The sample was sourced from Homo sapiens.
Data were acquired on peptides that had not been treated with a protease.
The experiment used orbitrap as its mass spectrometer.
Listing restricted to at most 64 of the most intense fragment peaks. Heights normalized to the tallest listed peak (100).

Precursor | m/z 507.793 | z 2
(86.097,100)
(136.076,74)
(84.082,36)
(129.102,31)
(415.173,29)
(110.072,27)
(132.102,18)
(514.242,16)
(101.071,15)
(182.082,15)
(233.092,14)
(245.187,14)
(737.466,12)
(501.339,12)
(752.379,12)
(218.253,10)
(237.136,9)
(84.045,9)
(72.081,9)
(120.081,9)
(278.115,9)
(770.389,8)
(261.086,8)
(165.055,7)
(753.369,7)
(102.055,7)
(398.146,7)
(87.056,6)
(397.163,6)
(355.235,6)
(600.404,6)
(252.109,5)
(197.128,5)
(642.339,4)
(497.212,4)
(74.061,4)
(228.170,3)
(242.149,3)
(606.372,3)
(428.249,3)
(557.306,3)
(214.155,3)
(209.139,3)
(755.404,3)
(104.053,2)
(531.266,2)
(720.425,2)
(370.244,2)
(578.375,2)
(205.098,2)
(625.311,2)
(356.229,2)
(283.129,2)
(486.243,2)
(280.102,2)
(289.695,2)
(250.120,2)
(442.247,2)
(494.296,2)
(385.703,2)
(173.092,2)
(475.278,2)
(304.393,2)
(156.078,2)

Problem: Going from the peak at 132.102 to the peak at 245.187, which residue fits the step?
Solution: That is a gap of 113.085, so it matches leucine or isoleucine (L/I) (residue mass 113.084).

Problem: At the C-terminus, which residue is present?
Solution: The residue is leucine or isoleucine (L/I).

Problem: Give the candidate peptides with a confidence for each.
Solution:
1) YNHVKQLL - very strong

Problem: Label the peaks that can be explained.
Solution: 72.081 -> V immonium; 84.045 -> Q-NH3 immonium; 84.082 -> K-NH3 immonium; 86.097 -> L/I immonium; 87.056 -> N immonium; 101.071 -> Q immonium; 110.072 -> H immonium; 132.102 -> y(1)+; 136.076 -> Y immonium; 209.139 -> internal HV-CO; 214.155 -> internal QL-CO; 228.170 -> internal VK; 237.136 -> internal HV; 242.149 -> internal QL; 245.187 -> y(2)+; 250.120 -> a(2)+; 252.109 -> internal NH; 261.086 -> b(2)-NH3+; 278.115 -> b(2)+; 355.235 -> y(3)-H2O+; 356.229 -> internal VKQ; 370.244 -> internal KQL; 385.703 -> b(6)++; 397.163 -> b(3)-H2O+; 398.146 -> b(3)-NH3+; 415.173 -> b(3)+; 442.247 -> b(7)++; 486.243 -> a(4)+; 497.212 -> b(4)-NH3+; 501.339 -> y(4)+; 514.242 -> b(4)+; 600.404 -> y(5)+; 625.311 -> b(5)-NH3+; 642.339 -> b(5)+; 737.466 -> y(6)+; 752.379 -> b(6)-H2O+; 753.369 -> b(6)-NH3+; 770.389 -> b(6)+